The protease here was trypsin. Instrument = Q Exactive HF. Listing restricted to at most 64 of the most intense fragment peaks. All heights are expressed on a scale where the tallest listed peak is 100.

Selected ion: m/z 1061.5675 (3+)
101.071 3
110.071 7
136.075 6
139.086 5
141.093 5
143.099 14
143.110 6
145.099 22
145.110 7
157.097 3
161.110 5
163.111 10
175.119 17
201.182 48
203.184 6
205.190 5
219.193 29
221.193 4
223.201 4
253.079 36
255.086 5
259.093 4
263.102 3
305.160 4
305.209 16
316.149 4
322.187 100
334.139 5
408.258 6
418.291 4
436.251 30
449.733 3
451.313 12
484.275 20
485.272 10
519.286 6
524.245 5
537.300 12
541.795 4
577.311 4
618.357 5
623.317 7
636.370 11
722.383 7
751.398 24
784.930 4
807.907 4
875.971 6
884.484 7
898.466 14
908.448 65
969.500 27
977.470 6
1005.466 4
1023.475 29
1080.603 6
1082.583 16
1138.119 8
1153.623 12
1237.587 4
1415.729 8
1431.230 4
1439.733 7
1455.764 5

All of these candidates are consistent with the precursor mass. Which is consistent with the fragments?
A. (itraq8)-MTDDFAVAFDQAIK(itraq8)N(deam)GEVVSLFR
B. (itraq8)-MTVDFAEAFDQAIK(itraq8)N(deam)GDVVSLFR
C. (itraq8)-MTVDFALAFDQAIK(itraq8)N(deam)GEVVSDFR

Candidate C: (itraq8)-MTVDFALAFDQAIK(itraq8)N(deam)GEVVSDFR. Ion matches (b and y): 5 for A, 9 for B and 22 for C.

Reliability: near certain, 99%
Explained peaks:
  175.119 y1
  322.187 y2
  524.245 y4
  623.317 y5
  722.383 y6
  908.448 y8
  1023.475 y9
  1455.764 y10
  784.930 y11^2
  884.484 y13^2
  436.251 b1
  537.300 b2
  636.370 b3
  751.398 b4
  898.466 b5
  969.500 b6
  1082.583 b7
  1153.623 b8
  1415.729 b10
  1080.603 b14^2
  1138.119 b15^2
  1431.230 b21^2
  305.160 y2-NH3
  1005.466 y9-H2O
  875.971 y13-NH3^2
  519.286 b2-H2O
  618.357 b3-H2O
  408.258 a1
  263.102 DF internal
  316.149 TVD internal
  334.139 DFA internal
  101.071 imm Q